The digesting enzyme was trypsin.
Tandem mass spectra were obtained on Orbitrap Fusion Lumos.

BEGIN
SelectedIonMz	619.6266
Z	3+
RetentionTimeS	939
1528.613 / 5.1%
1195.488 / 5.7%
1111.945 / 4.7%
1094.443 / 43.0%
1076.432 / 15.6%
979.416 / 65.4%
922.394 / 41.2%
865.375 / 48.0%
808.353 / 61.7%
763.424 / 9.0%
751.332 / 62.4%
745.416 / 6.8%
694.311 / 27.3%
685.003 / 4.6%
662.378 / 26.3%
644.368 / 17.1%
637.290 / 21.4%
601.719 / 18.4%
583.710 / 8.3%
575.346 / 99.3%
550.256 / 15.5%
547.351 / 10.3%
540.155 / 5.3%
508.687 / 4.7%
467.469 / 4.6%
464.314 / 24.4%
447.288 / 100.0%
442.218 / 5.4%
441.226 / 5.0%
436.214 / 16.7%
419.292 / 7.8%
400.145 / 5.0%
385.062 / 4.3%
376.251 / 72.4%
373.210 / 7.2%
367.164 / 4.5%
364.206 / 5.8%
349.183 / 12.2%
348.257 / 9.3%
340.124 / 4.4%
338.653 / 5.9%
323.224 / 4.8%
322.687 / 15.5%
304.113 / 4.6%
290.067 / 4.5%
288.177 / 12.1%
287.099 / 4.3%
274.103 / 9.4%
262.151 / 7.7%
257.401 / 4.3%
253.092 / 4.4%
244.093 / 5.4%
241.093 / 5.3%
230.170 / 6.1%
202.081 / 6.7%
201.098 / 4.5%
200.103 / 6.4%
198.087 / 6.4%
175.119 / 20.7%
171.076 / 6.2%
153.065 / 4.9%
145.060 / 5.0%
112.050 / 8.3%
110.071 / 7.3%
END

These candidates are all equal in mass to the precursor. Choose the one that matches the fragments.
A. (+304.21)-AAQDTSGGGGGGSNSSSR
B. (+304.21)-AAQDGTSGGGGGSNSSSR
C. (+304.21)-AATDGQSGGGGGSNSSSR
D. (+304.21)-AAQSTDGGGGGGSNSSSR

(+304.21)-AAQSTDGGGGGGSNSSSR, choice D. The b and y ions that match come to 15 for A, 14 for B, 13 for C and 19 for D.

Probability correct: 99%
Assigned peaks: GS internal at 145.060; y(1) at 175.119; AQ internal at 200.103; SN internal at 202.081; y(2) at 262.151; TDG internal at 274.103; DGGG internal at 287.099; STD internal at 304.113; y(7)-H2O^2+ at 338.653; a(1) at 348.257; y(3) at 349.183; y(8)-H2O^2+ at 367.164; b(1) at 376.251; a(2) at 419.292; y(4) at 436.214; b(2) at 447.288; a(3) at 547.351; y(5) at 550.256; b(3) at 575.346; y(6) at 637.290; b(4)-H2O at 644.368; b(4) at 662.378; y(7) at 694.311; b(5)-H2O at 745.416; y(8) at 751.332; b(5) at 763.424; y(9) at 808.353; y(10) at 865.375; y(11) at 922.394; y(12) at 979.416; y(13)-H2O at 1076.432; y(13) at 1094.443; y(14) at 1195.488